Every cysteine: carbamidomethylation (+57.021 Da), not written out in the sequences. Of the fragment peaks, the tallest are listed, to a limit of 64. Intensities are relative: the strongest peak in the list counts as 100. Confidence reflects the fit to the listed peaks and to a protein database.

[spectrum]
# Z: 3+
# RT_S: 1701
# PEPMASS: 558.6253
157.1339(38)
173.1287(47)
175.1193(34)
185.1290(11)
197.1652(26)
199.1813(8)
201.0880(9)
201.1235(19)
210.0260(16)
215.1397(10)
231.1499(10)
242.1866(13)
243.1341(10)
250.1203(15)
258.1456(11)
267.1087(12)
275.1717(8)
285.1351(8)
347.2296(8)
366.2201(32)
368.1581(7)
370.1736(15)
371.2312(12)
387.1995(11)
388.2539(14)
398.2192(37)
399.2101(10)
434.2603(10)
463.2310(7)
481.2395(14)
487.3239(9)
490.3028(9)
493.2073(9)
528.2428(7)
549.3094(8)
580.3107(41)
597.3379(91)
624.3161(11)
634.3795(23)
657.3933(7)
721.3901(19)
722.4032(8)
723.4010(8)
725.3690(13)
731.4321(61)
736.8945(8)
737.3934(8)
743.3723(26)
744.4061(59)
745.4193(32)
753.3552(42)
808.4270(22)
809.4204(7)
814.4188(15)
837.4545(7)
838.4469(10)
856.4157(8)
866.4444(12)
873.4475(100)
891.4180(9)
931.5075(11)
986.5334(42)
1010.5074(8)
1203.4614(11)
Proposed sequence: LFHPEEISSM[Oxidation]VLQK
Match confidence: 0.99
Formula: C75H120N18O23S | Monoisotopic mass: 1672.8494 Da | Precursor mass error: +2.8 ppm | Intensity explained: 17% | Measured neutral mass: 1672.854 Da
Interpreted peaks: {"y2-NH3": 258.15, "y2": 275.17, "y3-NH3": 371.23, "y3": 388.25, "b3": 398.22, "y4": 487.32, "b5": 624.32, "y6-CH4SO": 657.39, "y6": 721.39, "b6": 753.36, "y7": 808.43, "a7": 838.45, "b7": 866.44}
Looks chimeric with: KIEFPLPDR (2+), giving y1 175.12, b2 242.19, y3 387.20, y5 597.34, y6 744.41, y7 873.45, y8 986.53

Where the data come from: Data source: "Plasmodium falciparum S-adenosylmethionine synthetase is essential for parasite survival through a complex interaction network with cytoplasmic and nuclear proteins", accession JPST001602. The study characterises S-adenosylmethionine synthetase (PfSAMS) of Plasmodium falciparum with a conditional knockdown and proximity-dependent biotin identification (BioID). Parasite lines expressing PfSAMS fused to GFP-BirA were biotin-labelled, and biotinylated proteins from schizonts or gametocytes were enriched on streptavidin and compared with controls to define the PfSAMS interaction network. Experimental condition: organism: Plasmodium falciparum; strain: NF54; extract: streptavidin pull-down of biotinylated proteins; method: nanoLC-MS/MS Orbitrap Exploris 480 DDA positive mode. The enzyme used for digestion was trypsin. Fragmentation method: HCD.